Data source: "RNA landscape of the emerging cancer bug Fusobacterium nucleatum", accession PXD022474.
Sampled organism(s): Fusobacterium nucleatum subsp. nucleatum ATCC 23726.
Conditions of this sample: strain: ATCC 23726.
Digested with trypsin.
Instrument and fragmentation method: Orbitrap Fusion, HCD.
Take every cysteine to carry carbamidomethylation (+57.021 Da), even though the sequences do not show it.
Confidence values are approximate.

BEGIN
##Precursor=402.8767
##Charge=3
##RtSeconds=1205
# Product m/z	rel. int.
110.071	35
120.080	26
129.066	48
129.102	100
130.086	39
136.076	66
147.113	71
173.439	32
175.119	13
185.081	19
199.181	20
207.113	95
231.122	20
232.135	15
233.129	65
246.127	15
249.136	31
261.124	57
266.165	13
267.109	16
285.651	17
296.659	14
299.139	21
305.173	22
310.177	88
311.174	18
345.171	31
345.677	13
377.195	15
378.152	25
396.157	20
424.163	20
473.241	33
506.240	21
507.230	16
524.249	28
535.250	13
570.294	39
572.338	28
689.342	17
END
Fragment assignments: [(110.071, "immonium H"), (129.102, "y1-H2O"), (130.086, "y1-NH3"), (136.076, "immonium Y"), (147.113, "y1"), (249.136, "b2-NH3"), (266.165, "b2"), (285.651, "y4(2+)"), (310.177, "y2"), (377.195, "b3-H2O"), (473.241, "y3"), (506.240, "b4-H2O"), (524.249, "b4"), (570.294, "y4")]
Best match: KHEEIPYYK (secure)
Modifications: none; Chemical formula: C57H83N13O16; Precursor mass error: +0.2 ppm; Cleavages seen: 6 of 8; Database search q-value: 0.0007; Source protein: MORN repeat protein (HMPREF0397_0361, D5RAX6); Location: 137-145; Observed mass: 1205.608 Da; Residues whose order the peaks leave open: K1-H2